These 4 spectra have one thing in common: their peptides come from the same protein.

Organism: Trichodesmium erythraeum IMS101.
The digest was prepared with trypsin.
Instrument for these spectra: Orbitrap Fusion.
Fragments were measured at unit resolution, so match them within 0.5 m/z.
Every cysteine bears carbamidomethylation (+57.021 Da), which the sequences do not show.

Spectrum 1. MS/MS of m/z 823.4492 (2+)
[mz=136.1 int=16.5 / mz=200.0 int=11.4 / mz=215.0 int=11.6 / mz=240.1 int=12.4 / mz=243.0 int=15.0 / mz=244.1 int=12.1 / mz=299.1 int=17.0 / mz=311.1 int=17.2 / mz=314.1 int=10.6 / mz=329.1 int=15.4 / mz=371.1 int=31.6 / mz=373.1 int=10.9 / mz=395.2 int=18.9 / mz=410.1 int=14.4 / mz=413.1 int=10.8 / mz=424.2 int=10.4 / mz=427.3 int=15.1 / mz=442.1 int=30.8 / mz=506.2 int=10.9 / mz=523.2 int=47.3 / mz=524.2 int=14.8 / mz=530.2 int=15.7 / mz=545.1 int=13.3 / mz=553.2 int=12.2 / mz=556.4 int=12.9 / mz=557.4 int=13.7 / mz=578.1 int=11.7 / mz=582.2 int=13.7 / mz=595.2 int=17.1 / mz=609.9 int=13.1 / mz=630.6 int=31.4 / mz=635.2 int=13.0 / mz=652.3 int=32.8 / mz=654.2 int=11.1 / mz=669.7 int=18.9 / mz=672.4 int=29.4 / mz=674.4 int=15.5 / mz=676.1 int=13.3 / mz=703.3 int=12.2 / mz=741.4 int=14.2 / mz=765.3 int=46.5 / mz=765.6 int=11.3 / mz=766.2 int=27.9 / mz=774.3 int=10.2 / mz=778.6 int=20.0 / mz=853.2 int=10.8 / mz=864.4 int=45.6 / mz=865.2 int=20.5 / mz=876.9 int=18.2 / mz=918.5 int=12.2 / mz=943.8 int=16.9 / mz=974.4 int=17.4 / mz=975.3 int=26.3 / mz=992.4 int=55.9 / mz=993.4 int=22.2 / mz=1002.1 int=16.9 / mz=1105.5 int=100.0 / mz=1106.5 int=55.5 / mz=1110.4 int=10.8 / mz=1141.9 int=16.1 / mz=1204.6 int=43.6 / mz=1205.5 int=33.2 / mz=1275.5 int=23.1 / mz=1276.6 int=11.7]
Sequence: IEQAVLQVLEQGYR, probability 0.99
Assigned peaks:
  1105.5 y9
  992.4 y8
  1106.5 y9 isotope
  523.2 y4
  765.3 y6
  864.4 y7
  1204.6 y10
  1205.5 y10 isotope
  652.3 y5
  371.1 b3
  442.1 b4
  1275.5 y11
  993.4 y8 isotope
  395.2 y3
  974.4 y8-H2O
  136.1 imm Y
  243.0 b2
  635.2 y5-NH3
  553.2 y9++
  1276.6 y11 isotope
  215.0 a2
  654.2 b6
  506.2 y4-NH3
  424.2 b4-H2O

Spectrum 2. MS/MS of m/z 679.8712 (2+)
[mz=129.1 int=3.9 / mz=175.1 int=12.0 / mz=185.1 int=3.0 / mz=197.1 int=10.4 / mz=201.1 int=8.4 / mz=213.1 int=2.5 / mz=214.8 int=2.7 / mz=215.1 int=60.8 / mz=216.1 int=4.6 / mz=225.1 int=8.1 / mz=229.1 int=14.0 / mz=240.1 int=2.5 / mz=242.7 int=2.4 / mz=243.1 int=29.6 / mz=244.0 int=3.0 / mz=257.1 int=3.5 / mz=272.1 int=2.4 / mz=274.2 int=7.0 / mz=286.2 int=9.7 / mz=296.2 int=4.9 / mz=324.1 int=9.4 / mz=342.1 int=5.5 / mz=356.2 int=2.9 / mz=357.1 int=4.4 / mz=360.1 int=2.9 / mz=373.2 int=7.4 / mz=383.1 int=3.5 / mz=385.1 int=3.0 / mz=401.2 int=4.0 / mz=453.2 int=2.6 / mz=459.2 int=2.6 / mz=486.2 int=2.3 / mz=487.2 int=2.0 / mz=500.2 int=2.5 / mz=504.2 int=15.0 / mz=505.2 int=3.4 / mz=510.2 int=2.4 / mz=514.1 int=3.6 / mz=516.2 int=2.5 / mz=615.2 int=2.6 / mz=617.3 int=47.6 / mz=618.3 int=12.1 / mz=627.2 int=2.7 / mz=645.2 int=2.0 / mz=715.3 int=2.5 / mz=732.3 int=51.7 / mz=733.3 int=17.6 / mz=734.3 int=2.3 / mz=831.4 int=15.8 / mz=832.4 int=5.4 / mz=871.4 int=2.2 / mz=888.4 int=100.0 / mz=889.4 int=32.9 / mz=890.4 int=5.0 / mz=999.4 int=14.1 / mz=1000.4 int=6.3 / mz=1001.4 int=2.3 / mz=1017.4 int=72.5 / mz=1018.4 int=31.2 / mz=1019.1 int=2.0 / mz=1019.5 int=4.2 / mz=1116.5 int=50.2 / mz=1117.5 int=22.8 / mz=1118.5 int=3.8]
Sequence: EIVEGVDIMVVR, probability 0.99
Assigned peaks:
  888.4 y8
  1017.4 y9
  215.1 a2
  732.3 y6
  1116.5 y10
  617.3 y5
  889.4 y8 isotope
  1018.4 y9 isotope
  243.1 b2
  1117.5 y10 isotope
  733.3 y6 isotope
  831.4 y7
  504.2 y4
  999.4 y9-H2O
  618.3 y5 isotope
  175.1 y1
  324.1 b3-H2O
  225.1 b2-H2O
  373.2 y3
  274.2 y2
  342.1 b3
  832.4 y7 isotope
  257.1 y2-NH3
  505.2 y4 isotope
  356.2 y3-NH3
  627.2 b6
  453.2 b4-H2O
  715.3 y6-NH3
  510.2 b5-H2O
  486.2 y4-H2O
  871.4 y8-NH3

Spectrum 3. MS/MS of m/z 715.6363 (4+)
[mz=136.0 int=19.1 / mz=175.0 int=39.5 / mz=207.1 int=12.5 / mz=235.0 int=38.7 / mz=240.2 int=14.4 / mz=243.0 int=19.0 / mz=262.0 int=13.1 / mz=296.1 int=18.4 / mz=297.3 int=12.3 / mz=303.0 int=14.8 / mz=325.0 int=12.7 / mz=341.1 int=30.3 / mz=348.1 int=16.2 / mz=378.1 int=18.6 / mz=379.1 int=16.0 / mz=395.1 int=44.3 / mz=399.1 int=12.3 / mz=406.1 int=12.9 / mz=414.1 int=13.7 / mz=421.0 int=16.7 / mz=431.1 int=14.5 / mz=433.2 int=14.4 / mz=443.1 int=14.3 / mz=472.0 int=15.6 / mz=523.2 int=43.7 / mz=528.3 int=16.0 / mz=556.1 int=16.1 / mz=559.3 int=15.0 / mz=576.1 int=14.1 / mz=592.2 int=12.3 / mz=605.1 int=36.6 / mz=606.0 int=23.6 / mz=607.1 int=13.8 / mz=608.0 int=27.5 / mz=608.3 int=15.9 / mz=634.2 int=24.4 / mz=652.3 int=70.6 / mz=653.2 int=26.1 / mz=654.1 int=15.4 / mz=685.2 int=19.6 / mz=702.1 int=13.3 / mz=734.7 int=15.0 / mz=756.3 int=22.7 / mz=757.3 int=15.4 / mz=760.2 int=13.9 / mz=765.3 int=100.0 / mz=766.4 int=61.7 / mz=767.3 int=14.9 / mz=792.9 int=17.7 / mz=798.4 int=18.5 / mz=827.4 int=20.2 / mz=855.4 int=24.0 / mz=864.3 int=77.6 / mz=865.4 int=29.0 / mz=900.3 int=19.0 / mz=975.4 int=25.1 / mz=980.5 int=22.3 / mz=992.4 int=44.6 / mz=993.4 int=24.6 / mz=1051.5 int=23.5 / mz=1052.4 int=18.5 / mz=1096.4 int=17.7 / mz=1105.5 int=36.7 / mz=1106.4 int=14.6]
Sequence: YALEQPVVADKIEQAVLQVLEQGYR, probability 0.99
Assigned peaks:
  765.3 y6
  864.3 y7
  652.3 y5
  766.4 y6 isotope
  992.4 y8
  395.1 y3
  523.2 y4
  175.0 y1
  235.0 b2
  1105.5 y9
  605.1 b5
  865.4 y7 isotope
  608.0 b11++
  653.2 y5 isotope
  975.4 y8-NH3
  993.4 y8 isotope
  634.2 y5-H2O
  980.5 y17++
  685.2 b6-NH3
  136.0 imm Y
  900.3 b8
  378.1 y3-NH3
  792.9 b14++
  348.1 b3
  1106.4 y9 isotope
  262.0 y4++
  207.1 a2
  592.2 y15+++

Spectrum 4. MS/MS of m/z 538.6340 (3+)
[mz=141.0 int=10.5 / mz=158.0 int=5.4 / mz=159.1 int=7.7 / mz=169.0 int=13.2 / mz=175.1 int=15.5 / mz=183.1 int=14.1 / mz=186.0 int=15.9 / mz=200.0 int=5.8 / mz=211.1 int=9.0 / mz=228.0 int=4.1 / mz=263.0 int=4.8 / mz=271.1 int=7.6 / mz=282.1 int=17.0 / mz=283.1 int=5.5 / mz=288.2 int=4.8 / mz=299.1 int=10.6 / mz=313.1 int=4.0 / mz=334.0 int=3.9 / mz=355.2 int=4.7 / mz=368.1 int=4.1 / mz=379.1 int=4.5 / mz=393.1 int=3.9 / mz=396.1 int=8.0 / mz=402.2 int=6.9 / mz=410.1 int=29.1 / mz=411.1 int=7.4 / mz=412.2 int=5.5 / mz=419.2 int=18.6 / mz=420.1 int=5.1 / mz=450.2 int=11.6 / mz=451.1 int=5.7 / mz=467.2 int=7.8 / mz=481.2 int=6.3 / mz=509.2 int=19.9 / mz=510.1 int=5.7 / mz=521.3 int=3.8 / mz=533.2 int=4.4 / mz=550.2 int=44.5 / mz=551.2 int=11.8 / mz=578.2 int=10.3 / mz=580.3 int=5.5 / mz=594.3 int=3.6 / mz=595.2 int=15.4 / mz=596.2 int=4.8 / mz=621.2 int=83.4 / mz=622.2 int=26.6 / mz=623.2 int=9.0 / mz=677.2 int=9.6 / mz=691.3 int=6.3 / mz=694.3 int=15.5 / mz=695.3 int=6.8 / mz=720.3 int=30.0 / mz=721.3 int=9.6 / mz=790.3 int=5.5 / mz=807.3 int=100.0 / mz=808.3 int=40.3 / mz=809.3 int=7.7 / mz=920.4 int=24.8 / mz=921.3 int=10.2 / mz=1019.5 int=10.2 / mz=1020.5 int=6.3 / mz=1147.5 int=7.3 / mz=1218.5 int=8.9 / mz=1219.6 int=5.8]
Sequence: ANPLAQVLSVAMMLR, probability 0.99
Assigned peaks:
  807.3 y7
  621.2 y5
  550.2 y4
  808.3 y7 isotope
  720.3 y6
  622.2 y5 isotope
  920.4 y8
  419.2 y3
  186.0 b2
  175.1 y1
  694.3 b7
  595.2 b6
  169.0 b2-NH3
  551.2 y4 isotope
  450.2 b5-NH3
  578.2 b6-NH3
  921.3 y8 isotope
  1019.5 y9
  677.2 b7-NH3
  721.3 y6 isotope
  1218.5 y11
  396.1 b4
  467.2 b5
  271.1 y2-NH3
  1147.5 y10
  402.2 y3-NH3
  695.3 b7 isotope
  1020.5 y9 isotope
  1219.6 y11 isotope
  283.1 b3
  420.1 y3 isotope
  596.2 b6 isotope
  288.2 y2
  379.1 b4-NH3
  368.1 a4

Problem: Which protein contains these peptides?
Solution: 3-isopropylmalate dehydrogenase (leuB, Q10WI3).

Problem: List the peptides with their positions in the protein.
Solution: EIVEGVDIMVVR (124-135), ANPLAQVLSVAMMLR (294-308), YALEQPVVADKIEQAVLQVLEQGYR (309-333), IEQAVLQVLEQGYR (320-333).

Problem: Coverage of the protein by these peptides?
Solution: 14% (52 of 360 residues).